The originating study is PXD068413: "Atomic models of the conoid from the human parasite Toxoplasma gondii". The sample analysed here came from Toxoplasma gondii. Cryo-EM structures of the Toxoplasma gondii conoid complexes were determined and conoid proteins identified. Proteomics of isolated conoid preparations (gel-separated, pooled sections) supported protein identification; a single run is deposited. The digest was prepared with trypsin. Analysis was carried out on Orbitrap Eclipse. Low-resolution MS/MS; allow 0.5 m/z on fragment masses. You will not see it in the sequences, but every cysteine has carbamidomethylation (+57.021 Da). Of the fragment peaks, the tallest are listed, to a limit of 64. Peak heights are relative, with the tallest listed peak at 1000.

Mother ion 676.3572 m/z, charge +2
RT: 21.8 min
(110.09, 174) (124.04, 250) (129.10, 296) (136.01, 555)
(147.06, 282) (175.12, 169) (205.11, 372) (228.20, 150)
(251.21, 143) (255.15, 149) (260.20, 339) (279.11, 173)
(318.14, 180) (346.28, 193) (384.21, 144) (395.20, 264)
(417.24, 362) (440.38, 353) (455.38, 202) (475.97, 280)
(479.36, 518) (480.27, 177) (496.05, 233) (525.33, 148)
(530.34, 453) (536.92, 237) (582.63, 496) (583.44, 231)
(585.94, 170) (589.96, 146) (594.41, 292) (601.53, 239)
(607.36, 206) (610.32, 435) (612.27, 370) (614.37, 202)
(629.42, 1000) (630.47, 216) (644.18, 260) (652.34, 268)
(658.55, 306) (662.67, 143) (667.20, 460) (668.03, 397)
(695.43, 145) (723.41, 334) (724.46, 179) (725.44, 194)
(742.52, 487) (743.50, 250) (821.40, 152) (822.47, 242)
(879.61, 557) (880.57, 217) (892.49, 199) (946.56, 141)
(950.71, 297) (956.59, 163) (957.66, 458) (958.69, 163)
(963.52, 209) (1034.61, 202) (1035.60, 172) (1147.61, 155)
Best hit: GAGSEAHIVLAGNR (prob. 99%)
Modified residues: none
Share of listed intensity explained: 45%
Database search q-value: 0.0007
Protein match: Leucine rich repeat-containing protein (TGME49_283860, S8GQV9)
Taxon: Toxoplasma gondii
Observed mass: 1350.700 Da
Residues whose order the peaks leave open: G1-A2, G3-E5, G12-N13
Annotation:
(110.09, 174)(immonium H) (124.04, 250)(?) (129.10, 296)(b2) (136.01, 555)(?)
(147.06, 282)(?) (175.12, 169)(y1) (205.11, 372)(?) (228.20, 150)(?)
(251.21, 143)(?) (255.15, 149)(b4-H2O) (260.20, 339)(?) (279.11, 173)(?)
(318.14, 180)(?) (346.28, 193)(y3) (384.21, 144)(b5-H2O) (395.20, 264)(?)
(417.24, 362)(y4) (440.38, 353)(y8^2) (455.38, 202)(?) (475.97, 280)(y9^2)
(479.36, 518)(?) (480.27, 177)(?) (496.05, 233)(?) (525.33, 148)(?)
(530.34, 453)(y5) (536.92, 237)(?) (582.63, 496)(?) (583.44, 231)(?)
(585.94, 170)(?) (589.96, 146)(?) (594.41, 292)(?) (601.53, 239)(?)
(607.36, 206)(?) (610.32, 435)(b7) (612.27, 370)(y12^2) (614.37, 202)(?)
(629.42, 1000)(y6) (630.47, 216)(y6 isotope) (644.18, 260)(?) (652.34, 268)(?)
(658.55, 306)(?) (662.67, 143)(?) (667.20, 460)(precursor-H2O^2) (668.03, 397)(?)
(695.43, 145)(a8) (723.41, 334)(b8) (724.46, 179)(b8 isotope) (725.44, 194)(y7-NH3)
(742.52, 487)(y7) (743.50, 250)(y7 isotope) (821.40, 152)(?) (822.47, 242)(b9)
(879.61, 557)(y8) (880.57, 217)(y8 isotope) (892.49, 199)(?) (946.56, 141)(?)
(950.71, 297)(y9) (956.59, 163)(?) (957.66, 458)(?) (958.69, 163)(?)
(963.52, 209)(?) (1034.61, 202)(?) (1035.60, 172)(?) (1147.61, 155)(?)